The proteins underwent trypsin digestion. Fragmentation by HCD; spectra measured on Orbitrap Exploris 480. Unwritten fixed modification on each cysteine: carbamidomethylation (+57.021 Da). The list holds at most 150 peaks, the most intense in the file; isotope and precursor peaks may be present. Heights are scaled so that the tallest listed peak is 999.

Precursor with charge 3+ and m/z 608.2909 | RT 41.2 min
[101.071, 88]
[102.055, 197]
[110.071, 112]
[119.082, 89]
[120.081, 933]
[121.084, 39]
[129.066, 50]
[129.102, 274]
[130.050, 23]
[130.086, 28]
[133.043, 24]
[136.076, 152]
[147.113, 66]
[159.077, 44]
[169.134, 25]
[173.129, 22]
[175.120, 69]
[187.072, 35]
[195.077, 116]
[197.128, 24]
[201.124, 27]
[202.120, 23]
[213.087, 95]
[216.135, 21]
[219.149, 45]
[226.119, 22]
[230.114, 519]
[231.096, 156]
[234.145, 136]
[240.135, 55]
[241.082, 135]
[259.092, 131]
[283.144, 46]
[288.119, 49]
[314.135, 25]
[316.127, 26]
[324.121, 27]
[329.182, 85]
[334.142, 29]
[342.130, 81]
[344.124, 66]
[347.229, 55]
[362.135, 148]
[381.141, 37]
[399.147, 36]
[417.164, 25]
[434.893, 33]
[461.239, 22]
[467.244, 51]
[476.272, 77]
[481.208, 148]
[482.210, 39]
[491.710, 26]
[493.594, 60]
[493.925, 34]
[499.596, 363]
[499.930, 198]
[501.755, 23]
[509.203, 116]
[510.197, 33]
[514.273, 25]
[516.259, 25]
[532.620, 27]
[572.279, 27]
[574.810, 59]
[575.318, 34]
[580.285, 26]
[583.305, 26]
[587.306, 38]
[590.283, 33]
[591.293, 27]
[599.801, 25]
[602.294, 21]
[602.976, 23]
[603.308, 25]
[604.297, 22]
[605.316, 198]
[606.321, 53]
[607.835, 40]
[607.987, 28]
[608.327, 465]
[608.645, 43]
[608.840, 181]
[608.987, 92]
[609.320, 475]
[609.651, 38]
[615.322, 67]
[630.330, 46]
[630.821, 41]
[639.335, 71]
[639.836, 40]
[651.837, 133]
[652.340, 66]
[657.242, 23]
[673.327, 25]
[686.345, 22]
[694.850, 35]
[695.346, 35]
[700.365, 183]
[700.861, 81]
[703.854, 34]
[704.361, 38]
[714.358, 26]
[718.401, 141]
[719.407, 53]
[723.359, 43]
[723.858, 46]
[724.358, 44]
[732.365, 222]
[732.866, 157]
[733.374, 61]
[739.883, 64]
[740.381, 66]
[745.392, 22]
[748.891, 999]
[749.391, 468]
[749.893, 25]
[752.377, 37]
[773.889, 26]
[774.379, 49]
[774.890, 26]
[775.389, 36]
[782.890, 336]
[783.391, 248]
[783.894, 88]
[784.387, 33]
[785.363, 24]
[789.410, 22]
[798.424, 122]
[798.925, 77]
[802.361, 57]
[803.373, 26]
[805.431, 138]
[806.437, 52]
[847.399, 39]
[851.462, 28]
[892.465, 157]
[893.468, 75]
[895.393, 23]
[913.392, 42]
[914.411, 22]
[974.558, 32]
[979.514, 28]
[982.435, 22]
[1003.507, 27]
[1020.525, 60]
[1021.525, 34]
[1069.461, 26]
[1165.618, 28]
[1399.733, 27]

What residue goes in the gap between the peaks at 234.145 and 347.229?
The spacing comes out at 113.084. That corresponds to leucine or isoleucine (L/I), residue mass 113.084.

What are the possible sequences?
* EETGEEKQSSLEEISK, 99%

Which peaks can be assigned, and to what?
* 101.071 = immonium Q
* 102.055 = a1
* 129.102 = y1-H2O
* 130.086 = y1-NH3
* 147.113 = y1
* 216.135 = y2-H2O
* 231.096 = a2
* 234.145 = y2
* 241.082 = b2-H2O
* 259.092 = b2
* 288.119 = internal ETG
* 342.130 = b3-H2O
* 347.229 = y3
* 399.147 = b4-H2O
* 417.164 = b4
* 476.272 = y4
* 501.755 = y9-H2O²⁺
* 574.810 = y10²⁺
* 587.306 = y5-H2O
* 602.294 = p-H2O³⁺
* 605.316 = y5
* 606.321 = y5 iso1
* 630.330 = y11-H2O²⁺
* 630.821 = y11-NH3²⁺
* 639.335 = y11²⁺
* 639.836 = y11²⁺ iso1
* 657.242 = b6-H2O
* 694.850 = y12-H2O²⁺
* 695.346 = y12-NH3²⁺
* 703.854 = y12²⁺
* 704.361 = y12²⁺ iso1
* 718.401 = y6
* 719.407 = y6 iso1
* 723.359 = y13-H2O²⁺
* 723.858 = y13-NH3²⁺
* 724.358 = y13-NH3²⁺ iso1
* 732.365 = y13²⁺
* 732.866 = y13²⁺ iso1
* 733.374 = y13²⁺ iso2
* 773.889 = y14-H2O²⁺
* 774.379 = y14-NH3²⁺
* 782.890 = y14²⁺
* 783.391 = y14²⁺ iso1
* 783.894 = y14²⁺ iso2
* 805.431 = y7
* 806.437 = y7 iso1
* 847.399 = y15²⁺
* 892.465 = y8
* 893.468 = y8 iso1
* 913.392 = b8-H2O
* 1003.507 = y9-NH3
* 1020.525 = y9
* 1021.525 = y9 iso1

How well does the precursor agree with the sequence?
Against the calculated m/z of 608.2899, the error is +1.6 ppm.

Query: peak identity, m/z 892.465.
Peak m/z 892.465 -> y8: the last 8 residues (SSLEEISK), charge 1+.

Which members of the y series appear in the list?
y1, y2, y3, y4, y5, y6, y7, y8, y9, y10, y11, y12, y13, y14 and y15.

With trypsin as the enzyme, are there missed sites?
1; cleavage was missed after K7.